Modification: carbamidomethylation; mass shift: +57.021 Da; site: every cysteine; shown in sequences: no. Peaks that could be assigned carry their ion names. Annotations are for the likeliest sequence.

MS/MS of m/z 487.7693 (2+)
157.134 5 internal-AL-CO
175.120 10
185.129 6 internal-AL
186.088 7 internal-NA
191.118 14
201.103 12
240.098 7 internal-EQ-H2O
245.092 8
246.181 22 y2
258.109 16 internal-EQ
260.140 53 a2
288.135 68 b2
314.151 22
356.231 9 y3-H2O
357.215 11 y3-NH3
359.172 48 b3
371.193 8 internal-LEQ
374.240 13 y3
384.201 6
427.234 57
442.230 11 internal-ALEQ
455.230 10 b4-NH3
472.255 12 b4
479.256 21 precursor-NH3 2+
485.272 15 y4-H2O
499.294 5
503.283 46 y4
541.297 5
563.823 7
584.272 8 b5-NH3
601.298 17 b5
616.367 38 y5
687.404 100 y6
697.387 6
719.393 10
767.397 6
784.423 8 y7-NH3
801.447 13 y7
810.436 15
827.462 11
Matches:
1. [+26.0157]-FNALEQVK (prob. 90%)
Modifications: an acetaldehyde adduct on the N-terminus; Calculated mass: 973.5233 Da; Precursor error: +0.8 ppm; Explained intensity: 75%; Bond coverage: 6 of 7; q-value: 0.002; From protein: Cytochrome b559 subunit alpha (psbE, P48268)

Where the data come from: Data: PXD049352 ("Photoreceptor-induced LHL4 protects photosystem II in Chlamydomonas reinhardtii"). The biological source of the sample is Chlamydomonas reinhardtii. The peptides come from proteins digested with trypsin. The instrument used was Orbitrap Exploris 480.